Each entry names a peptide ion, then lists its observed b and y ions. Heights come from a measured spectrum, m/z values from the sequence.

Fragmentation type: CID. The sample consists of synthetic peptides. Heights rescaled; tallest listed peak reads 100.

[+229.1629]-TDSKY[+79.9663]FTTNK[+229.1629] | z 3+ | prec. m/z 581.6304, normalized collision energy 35
245.663	1	y2²⁺
296.187	3	y3²⁺
331.218	4	b1
346.711	7	y4²⁺
376.276	75	y1
420.245	7	y5²⁺
446.245	5	b2
452.704	40	b5²⁺
490.319	76	y2
526.239	100	b6²⁺
533.277	14	b3
541.760	27	y6²⁺
576.762	2	b7²⁺
591.366	100	y3
605.807	10	y7²⁺
627.286	25	b8²⁺
649.323	4	y8²⁺
661.372	12	b4
684.308	11	b9²⁺
692.414	92	y4
706.837	4	y9²⁺
839.482	17	y5
904.401	12	b5
1051.470	6	b6
1152.518	3	b7

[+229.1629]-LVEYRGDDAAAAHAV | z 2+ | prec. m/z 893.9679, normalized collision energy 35
326.182	4	y3
343.254	4	b1
397.219	2	y4
442.323	3	b2
468.257	1	y5
531.793	2	b7²⁺
539.294	1	y6
571.365	9	b3
589.306	8	b8²⁺
610.331	10	y7
624.825	1	b9²⁺
660.343	3	b10²⁺
695.862	13	b11²⁺
722.844	3	y14²⁺
725.358	6	y8
731.380	39	b12²⁺
734.429	1	b4
799.910	100	b13²⁺
835.428	80	b14²⁺
840.385	1	y9
1062.578	15	b7
1177.605	30	b8
1216.571	8	y12
1248.642	3	b9
1319.679	5	b10
1345.613	2	y13
1390.716	7	b11
1444.682	5	y14
1461.754	26	b12

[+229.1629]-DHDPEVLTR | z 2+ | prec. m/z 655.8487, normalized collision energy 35
345.197	8	b1
412.193	3	b5²⁺
461.727	4	b6²⁺
482.256	4	b2
483.754	2	y8²⁺
488.319	11	y4
518.269	1	b7²⁺
568.793	2	b8²⁺
597.283	100	b3
617.362	1	y5
714.414	99	y6
823.378	6	b5
829.441	2	y7
922.447	2	b6
966.500	7	y8
1035.531	1	b7

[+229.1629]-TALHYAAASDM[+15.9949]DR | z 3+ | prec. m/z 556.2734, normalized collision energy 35
175.119	6	y1
290.146	4	y2
320.124	1	y5²⁺
326.703	74	b4²⁺
331.218	1	b1
355.642	2	y6²⁺
391.161	1	y7²⁺
402.255	3	b2
408.234	74	b5²⁺
426.679	1	y8²⁺
437.181	10	y3
443.753	100	b6²⁺
479.271	86	b7²⁺
508.211	13	y9²⁺
514.790	31	b8²⁺
515.339	53	b3
576.741	3	y10²⁺
615.819	15	b10²⁺
633.283	2	y11²⁺
639.240	32	y5
652.398	30	b4
668.801	4	y12²⁺
689.337	29	b11²⁺
710.277	45	y6
746.851	16	b12²⁺
781.315	48	y7
815.461	2	b5
852.352	45	y8
886.498	5	b6
1015.415	16	y9